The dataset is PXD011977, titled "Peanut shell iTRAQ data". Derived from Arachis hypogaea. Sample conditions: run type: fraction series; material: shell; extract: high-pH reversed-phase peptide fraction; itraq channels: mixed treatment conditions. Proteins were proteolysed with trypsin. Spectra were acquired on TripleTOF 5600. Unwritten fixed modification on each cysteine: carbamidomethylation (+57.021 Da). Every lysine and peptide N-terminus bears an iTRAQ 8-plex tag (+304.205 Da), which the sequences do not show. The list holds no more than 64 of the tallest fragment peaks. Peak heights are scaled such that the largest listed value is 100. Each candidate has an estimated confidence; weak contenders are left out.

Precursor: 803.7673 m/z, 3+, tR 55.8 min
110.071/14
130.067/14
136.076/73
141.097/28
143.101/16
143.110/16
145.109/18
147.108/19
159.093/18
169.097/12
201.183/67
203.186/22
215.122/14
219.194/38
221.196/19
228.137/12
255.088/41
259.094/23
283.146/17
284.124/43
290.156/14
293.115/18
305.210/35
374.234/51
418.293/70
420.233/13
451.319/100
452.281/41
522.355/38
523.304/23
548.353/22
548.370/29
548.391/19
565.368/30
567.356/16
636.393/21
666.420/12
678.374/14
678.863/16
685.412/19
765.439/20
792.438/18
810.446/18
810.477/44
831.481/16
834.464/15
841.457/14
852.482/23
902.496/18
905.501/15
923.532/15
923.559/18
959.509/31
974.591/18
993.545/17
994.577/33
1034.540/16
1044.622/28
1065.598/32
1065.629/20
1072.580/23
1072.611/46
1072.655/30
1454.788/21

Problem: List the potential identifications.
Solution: LFTSGIAAFYEGYYAK - 0.99

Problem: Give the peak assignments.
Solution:
451.319 → y1
522.355 → y2
685.412 → y3
905.501 → y5
1034.540 → y6
418.293 → b1
565.368 → b2
666.420 → b3
810.477 → b5
923.559 → b6
994.577 → b7
1065.629 → b8
136.076 → immonium Y

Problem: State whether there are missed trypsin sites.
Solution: Zero missed sites.